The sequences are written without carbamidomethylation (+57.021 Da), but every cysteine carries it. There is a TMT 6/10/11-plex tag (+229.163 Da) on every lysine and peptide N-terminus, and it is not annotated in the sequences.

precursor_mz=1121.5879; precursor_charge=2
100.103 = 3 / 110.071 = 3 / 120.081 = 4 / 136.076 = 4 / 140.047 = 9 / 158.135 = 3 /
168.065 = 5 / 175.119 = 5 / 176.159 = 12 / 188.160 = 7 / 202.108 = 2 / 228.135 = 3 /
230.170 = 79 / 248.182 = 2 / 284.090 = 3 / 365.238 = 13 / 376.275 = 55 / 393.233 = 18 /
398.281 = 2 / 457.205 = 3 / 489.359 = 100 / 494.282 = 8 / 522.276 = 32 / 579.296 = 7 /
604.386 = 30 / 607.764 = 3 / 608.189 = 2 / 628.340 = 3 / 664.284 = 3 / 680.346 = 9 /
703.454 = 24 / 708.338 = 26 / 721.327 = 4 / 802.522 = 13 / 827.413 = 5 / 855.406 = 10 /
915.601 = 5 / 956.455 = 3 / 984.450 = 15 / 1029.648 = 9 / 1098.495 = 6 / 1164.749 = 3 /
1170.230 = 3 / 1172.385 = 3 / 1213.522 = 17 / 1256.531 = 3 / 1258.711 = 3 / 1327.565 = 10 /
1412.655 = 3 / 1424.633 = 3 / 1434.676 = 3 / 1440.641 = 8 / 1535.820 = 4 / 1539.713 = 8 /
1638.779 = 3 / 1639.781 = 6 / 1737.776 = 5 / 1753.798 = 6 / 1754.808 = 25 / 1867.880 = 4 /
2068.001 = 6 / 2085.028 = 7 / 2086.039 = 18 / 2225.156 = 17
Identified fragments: 489.359 = y2 | 230.170 = intact tag | 376.275 = y1 | 522.276 = b2 | 604.386 = y3 | 708.338 = b4 | 703.454 = y4 | 393.233 = b1 | 1213.522 = b8 | 984.450 = b6 | 802.522 = y5 | 365.238 = a1 | 855.406 = b5 | 1327.565 = b9 | 680.346 = a4 | 1029.648 = y7 | 1440.641 = b10 | 494.282 = a2 | 1539.713 = b11 | 579.296 = b3 | 1753.798 = b13 | 1098.495 = b7 | 827.413 = a5 | 915.601 = y6 | 136.076 = imm Y | 120.081 = imm F | 1258.711 = y9 | 1412.655 = a10 | 956.455 = a6 | 457.205 = internal NDNL | 228.135 = internal NL | 1638.779 = b12
Possible identities:
1) YEGEFENDNLVVDIK | very strong
Modifications: only the fixed ones | Precursor error: +1.9 ppm | Protein: Junctophilin (NEMVEDRAFT_v1g185329, A7S3X5) | Residues: 291-305 | Species: Nematostella vectensis | Stretches of unproven order: none

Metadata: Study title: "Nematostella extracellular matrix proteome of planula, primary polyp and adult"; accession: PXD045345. The biological material was derived from Nematostella vectensis. The sample: material: decellularized mesoglea (extracellular matrix). Proteolytic enzyme: trypsin. The mass spectrometer used for acquisition was Q Exactive.